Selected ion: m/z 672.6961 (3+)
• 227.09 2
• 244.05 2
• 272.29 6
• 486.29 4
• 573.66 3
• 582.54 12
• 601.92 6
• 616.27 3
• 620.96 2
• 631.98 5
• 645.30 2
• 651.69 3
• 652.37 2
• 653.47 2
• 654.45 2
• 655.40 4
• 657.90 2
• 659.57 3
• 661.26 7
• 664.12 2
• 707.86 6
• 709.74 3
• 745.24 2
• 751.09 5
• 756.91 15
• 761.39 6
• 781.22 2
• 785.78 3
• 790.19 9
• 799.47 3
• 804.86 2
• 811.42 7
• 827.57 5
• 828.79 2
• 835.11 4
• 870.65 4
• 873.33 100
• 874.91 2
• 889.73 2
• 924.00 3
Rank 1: (cam)-ITPFEEKMIAEAIPELK (confidence 0.40)
Precursor neutral mass: 2015.066 Da
Interpreted peaks: 272.29 -> b2, 486.29 -> y4, 582.54 -> y15+++ or y5-NH3, 645.30 -> b5, 653.47 -> y6-NH3, 751.09 -> y13++, 756.91 -> b13-H2O++, 799.47 -> y7, 870.65 -> y8, 873.33 -> y15++

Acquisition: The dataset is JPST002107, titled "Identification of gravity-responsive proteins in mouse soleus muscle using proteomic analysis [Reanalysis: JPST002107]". The sample was obtained from Mus musculus. The protease here was trypsin. Spectra from LTQ Orbitrap Elite, fragmentation method CID. Fragment masses are of low resolution, good to about 0.5 m/z.